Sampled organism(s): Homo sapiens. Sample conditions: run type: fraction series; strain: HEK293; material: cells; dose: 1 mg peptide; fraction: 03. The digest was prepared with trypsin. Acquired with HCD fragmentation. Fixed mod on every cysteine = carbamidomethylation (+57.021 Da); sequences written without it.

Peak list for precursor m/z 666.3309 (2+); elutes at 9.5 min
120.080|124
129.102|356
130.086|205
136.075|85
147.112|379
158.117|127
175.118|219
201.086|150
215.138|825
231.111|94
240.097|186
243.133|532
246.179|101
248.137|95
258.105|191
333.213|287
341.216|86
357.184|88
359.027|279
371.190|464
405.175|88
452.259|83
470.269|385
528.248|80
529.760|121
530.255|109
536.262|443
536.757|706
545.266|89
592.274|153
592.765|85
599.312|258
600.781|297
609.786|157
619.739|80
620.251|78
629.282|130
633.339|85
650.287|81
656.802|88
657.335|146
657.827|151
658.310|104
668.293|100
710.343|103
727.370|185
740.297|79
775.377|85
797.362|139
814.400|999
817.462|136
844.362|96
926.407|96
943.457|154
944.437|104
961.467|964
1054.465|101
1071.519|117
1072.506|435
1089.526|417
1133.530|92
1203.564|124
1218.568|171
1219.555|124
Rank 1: IEQFSQEHSVK (99%)
Modifications: none | Monoisotopic mass: 1330.6517 Da | Explained intensity: 72% | Protein: CWF19-like protein 2 (CWF19L2, Q2TBE0) | Position in protein: 67-77 | Neutral mass: 1330.647 Da | Order taken from the database: none
Interpreted peaks: 147.112 = y1, 246.179 = y2, 333.213 = y3, 470.269 = y4, 599.312 = y5, 727.370 = y6, 814.400 = y7, 961.467 = y8, 1089.526 = y9, 545.266 = y9 2+, 1218.568 = y10, 609.786 = y10 2+, 243.133 = b2, 371.190 = b3, 129.102 = y1-H2O, 130.086 = y1-NH3, 452.259 = y4-H2O, 710.343 = y6-NH3, 943.457 = y8-H2O, 944.437 = y8-NH3, 1071.519 = y9-H2O, 1072.506 = y9-NH3, 536.262 = y9-H2O 2+, 536.757 = y9-NH3 2+, 600.781 = y10-H2O 2+, 215.138 = a2, 240.097 = internal EQ-H2O, 258.105 = internal EQ, 405.175 = internal EQF, 120.080 = imm(F)